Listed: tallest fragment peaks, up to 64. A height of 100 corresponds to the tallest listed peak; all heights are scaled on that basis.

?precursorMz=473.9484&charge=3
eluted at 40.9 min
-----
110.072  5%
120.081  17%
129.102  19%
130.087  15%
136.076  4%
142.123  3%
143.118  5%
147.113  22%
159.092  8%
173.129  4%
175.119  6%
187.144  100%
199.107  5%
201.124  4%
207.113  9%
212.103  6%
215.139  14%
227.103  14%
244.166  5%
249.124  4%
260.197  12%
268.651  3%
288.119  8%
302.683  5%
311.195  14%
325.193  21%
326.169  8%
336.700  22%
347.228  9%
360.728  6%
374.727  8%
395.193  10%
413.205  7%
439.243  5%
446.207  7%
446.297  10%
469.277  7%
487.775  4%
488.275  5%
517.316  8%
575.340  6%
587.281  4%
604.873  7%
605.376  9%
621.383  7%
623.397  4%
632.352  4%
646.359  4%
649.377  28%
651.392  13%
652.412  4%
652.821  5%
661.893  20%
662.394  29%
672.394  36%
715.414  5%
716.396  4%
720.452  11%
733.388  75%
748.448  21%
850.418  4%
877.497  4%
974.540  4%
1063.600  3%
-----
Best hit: PNARPLVPEVSIK [almost certain]
Mods: none
Formula: C64H110N18O18
Theoretical neutral mass: 1418.8245 Da
Precursor mass error: -0.8 ppm
Share of listed intensity explained: 49%
Annotation: 147.113 -> y1; 260.197 -> y2; 347.228 -> y3; 446.297 -> y4; 575.340 -> y5; 672.394 -> y6; 336.700 -> y6 2+; 604.873 -> y11 2+; 661.893 -> y12 2+; 212.103 -> b2; 439.243 -> b4; 268.651 -> b5 2+; 649.377 -> b6; 325.193 -> b6 2+; 748.448 -> b7; 374.727 -> b7 2+; 974.540 -> b9; 487.775 -> b9 2+; 129.102 -> y1-H2O; 130.087 -> y1-NH3; 215.139 -> y4-NH3 2+; 632.352 -> b6-NH3; 621.383 -> a6; 720.452 -> a7; 326.169 -> internal-VPE; 413.205 -> internal-PEVS; 605.376 -> y11 2+ M+1; 662.394 -> y12 2+ M+1

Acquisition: Biological source: Homo sapiens. Acquired with HCD fragmentation.